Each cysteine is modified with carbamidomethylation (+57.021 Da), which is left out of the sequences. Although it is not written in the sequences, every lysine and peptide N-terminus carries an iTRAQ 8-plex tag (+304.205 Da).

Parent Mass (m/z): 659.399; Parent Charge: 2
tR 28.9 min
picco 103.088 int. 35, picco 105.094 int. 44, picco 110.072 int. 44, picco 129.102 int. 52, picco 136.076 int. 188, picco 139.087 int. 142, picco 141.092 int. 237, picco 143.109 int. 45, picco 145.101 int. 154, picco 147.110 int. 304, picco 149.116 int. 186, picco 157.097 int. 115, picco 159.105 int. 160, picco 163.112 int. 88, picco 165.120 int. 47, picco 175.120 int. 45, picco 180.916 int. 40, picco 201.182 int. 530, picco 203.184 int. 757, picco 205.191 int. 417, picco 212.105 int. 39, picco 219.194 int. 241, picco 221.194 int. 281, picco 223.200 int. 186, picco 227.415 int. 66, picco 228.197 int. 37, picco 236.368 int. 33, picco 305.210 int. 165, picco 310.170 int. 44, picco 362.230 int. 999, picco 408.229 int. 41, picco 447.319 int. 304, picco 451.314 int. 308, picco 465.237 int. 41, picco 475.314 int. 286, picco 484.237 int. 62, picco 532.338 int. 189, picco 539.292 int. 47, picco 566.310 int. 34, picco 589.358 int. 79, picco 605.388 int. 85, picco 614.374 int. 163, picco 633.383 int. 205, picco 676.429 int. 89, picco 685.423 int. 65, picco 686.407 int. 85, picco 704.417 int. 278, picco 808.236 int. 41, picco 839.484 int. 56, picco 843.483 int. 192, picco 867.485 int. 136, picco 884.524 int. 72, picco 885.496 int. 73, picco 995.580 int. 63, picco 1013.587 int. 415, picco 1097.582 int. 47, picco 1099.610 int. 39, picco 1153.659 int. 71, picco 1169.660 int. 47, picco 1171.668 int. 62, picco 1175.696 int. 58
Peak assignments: [(136.076, "imm. Y"), (305.210, "cleaved tag"), (362.230, "b1"), (447.319, "a2"), (451.314, "y1"), (475.314, "b2"), (532.338, "b3"), (605.388, "a4"), (614.374, "y2"), (633.383, "b4"), (685.423, "y3"), (686.407, "b5-H2O"), (704.417, "b5"), (839.484, "a6"), (843.483, "y5"), (867.485, "b6")]
Candidates:
- GIGTAYK	0.99
PTMs: only the fixed ones
Molecular formula: C46[13C]14H100N14[15N]2O16
Intensity explained: 39%
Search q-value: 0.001
Residues whose order the peaks leave open: none

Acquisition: Species sampled: Capra hircus. The sample: strain: Anhui white goat; material: ovary; itraq mix: prepubertal and pubertal ovaries. Proteins were proteolysed with trypsin. Spectrometer: Q Exactive HF.